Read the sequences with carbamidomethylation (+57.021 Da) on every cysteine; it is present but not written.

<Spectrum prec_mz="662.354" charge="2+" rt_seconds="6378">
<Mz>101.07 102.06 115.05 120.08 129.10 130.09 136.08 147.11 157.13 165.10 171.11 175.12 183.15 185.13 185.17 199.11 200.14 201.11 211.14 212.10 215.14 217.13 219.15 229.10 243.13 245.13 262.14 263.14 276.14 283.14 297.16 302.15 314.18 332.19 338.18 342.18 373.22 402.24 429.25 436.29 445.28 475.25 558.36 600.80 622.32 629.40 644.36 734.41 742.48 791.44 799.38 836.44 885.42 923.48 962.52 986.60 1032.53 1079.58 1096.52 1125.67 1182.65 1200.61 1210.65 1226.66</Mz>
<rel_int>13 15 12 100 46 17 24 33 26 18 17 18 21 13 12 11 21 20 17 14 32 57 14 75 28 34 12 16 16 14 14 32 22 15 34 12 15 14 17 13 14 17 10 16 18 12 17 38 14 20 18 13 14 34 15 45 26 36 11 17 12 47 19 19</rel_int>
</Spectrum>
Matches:
  PFGVSTIFGGVDK 0.99
Modifications: none | Cleavages seen: 9 of 12 | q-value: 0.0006
Peak identities: y1 147.11 | y2 262.14 | y5 475.25 | y6 622.32 | y8 836.44 | y9 923.48 | y11 1079.58 | y12 1226.66 | b2 245.13 | b3 302.15 | y1-H2O 129.10 | y1-NH3 130.09 | a2 217.13 | imm(F) 120.08

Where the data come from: Enzyme used for proteolysis: trypsin. How were the ions fragmented? By HCD.